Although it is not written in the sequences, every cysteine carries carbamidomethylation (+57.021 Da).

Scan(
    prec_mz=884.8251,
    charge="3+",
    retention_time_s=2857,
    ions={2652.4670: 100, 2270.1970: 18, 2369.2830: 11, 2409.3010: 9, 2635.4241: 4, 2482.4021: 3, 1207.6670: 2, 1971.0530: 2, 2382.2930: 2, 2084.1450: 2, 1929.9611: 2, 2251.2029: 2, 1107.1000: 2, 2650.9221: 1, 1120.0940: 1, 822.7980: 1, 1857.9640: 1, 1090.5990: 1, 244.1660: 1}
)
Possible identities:
- GLLVGEILSAVLSQEGINILTHLPK with a calcium ion in place of two protons (+37.947 Da) (unlocalised) - possible
Measured neutral mass: 2651.453 Da
Peaks accounted for: 2652.4670 [precursor]; 2270.1970 [y21]; 2369.2830 [y22]; 2409.3010 [b23]; 2482.4021 [y23]; 1971.0530 [y18]; 2084.1450 [y19]; 1107.1000 [y20++]; 1857.9640 [y17]; 244.1660 [y2]

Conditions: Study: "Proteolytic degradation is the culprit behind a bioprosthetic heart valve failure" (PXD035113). The sample was obtained from Homo sapiens. Peptides were produced with trypsin as the protease. Instrument of acquisition: maXis.